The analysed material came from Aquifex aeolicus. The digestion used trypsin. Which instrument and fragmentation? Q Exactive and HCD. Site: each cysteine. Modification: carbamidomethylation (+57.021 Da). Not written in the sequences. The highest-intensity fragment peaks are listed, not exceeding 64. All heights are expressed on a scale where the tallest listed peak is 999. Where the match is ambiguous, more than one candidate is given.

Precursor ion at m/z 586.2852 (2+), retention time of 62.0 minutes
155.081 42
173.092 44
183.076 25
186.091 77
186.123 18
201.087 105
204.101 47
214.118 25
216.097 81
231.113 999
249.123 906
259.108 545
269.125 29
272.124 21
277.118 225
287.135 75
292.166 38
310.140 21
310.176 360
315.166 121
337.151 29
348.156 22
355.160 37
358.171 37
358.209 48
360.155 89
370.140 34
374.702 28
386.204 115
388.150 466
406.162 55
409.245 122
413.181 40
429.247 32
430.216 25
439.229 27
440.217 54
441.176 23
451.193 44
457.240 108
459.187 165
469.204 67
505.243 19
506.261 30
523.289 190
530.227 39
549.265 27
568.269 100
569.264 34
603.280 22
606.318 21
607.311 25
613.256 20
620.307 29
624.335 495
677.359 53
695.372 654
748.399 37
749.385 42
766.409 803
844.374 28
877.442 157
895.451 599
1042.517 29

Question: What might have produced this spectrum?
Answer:
- EFEAATNVYK (0.99)

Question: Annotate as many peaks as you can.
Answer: 155.08 = internal AT-H2O, 173.09 = internal AT, 183.08 = internal EA-H2O, 186.12 = internal NV-CO, 201.09 = internal EA, 214.12 = internal NV, 216.10 = internal TN, 249.12 = a2, 259.11 = b2-H2O, 269.13 = internal ATN-H2O, 272.12 = internal EAA, 277.12 = b2, 287.14 = internal ATN, 292.17 = y2-H2O, 310.18 = y2, 315.17 = internal TNV, 348.16 = internal FEA, 358.17 = internal AATN, 374.70 = y7-H2O^2+, 386.20 = internal ATNV, 388.15 = b3-H2O, 406.16 = b3, 409.25 = y3, 439.23 = y8-H2O^2+, 459.19 = b4-H2O, 506.26 = y4-NH3, 523.29 = y4, 530.23 = b5-H2O, 606.32 = y5-H2O, 607.31 = y5-NH3, 624.34 = y5, 677.36 = y6-H2O, 695.37 = y6, 748.40 = y7-H2O, 749.39 = y7-NH3, 766.41 = y7, 877.44 = y8-H2O, 895.45 = y8, 1042.52 = y9